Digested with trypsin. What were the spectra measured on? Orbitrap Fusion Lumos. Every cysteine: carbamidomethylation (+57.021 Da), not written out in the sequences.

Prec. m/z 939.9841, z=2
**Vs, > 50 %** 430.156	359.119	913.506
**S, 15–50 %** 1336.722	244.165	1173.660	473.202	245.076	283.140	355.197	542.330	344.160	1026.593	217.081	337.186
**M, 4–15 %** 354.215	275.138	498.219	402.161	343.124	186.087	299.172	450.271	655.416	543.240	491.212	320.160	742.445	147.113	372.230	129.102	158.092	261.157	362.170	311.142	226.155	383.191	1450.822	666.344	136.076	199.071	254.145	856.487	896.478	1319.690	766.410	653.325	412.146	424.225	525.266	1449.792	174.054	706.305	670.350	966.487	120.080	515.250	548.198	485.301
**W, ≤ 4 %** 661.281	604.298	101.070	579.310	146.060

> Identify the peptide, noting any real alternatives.
  DENAIYFLGNSLGLQPK	secure, 99%

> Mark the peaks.
m/z 430.156: b4
m/z 359.119: b3
m/z 913.506: y9
m/z 1336.722: y12
m/z 244.165: y2
m/z 1173.660: y11
m/z 245.076: b2
m/z 355.197: y3-NH3
m/z 542.330: y5
m/z 1026.593: y10
m/z 217.081: a2
m/z 354.215: y3-H2O
m/z 402.161: a4
m/z 186.087: internal-NA
m/z 299.172: internal-NAI
m/z 655.416: y6
m/z 543.240: b5
m/z 742.445: y7
m/z 147.113: y1
m/z 129.102: y1-H2O
m/z 158.092: internal-NA-CO
m/z 261.157: internal-FL
m/z 226.155: y2-H2O
m/z 136.076: imm(Y)
m/z 856.487: y8
m/z 896.478: y9-NH3
m/z 1319.690: y12-NH3
m/z 412.146: b4-H2O
m/z 424.225: internal-IYF
m/z 706.305: b6
m/z 120.080: imm(F)
m/z 101.070: imm(Q)

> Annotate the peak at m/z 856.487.
Peak m/z 856.487 -> y8: the last 8 residues (NSLGLQPK), charge 1+.

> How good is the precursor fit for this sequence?
Using the theoretical m/z of 939.9834, one obtains an error of +0.7 ppm.

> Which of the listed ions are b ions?
b2, b3, b4, b5 and b6.